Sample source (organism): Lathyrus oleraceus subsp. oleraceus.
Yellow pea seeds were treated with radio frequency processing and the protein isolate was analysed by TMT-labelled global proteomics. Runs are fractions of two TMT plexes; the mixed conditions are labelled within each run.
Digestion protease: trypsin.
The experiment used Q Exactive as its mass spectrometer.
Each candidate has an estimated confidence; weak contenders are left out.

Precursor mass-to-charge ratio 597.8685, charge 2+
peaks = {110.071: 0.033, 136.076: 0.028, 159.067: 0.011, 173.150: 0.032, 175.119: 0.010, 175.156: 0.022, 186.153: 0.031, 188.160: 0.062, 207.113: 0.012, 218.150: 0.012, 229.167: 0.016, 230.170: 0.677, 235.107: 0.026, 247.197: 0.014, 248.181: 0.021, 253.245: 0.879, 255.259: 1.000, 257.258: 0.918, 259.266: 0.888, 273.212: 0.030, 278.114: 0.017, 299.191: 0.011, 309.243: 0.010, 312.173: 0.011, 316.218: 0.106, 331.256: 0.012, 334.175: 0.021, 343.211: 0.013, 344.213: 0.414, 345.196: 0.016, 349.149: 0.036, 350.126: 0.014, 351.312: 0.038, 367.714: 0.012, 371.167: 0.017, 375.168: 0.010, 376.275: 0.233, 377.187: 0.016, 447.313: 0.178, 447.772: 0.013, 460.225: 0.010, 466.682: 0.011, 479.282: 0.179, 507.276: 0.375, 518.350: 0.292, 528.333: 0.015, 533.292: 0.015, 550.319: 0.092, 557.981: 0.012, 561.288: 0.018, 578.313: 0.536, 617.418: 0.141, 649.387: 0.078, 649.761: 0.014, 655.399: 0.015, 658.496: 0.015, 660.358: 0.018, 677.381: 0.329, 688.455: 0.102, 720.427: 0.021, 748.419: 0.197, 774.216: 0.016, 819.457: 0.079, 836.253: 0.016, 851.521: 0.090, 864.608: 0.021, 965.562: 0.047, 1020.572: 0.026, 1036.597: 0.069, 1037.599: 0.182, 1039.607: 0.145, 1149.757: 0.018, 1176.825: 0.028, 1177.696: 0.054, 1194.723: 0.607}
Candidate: [TMT6plex]-NYAVAAK[TMT6plex]
Confidence: 99%
Next best: none in contention
Molecular formula: C49[13C]8H93N11[15N]2O14
Intensity explained: 49%
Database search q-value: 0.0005
Measured neutral mass: 1193.722 Da
Residues whose order the peaks leave open: none
Identified fragments: 230.170 (whole tag) | 1194.723 (prec) | 578.313 (b3) | 344.213 (b1) | 507.276 (b2) | 677.381 (b4) | 518.350 (y3) | 376.275 (y1) | 748.419 (b5) | 479.282 (a2) | 447.313 (y2) | 617.418 (y4) | 316.218 (a1) | 688.455 (y5) | 550.319 (a3) | 851.521 (y6) | 819.457 (b6) | 649.387 (a4) | 136.076 (Y immonium) | 334.175 (YAV internal) | 720.427 (a5) | 660.358 (b4-NH3) | 561.288 (b3-NH3)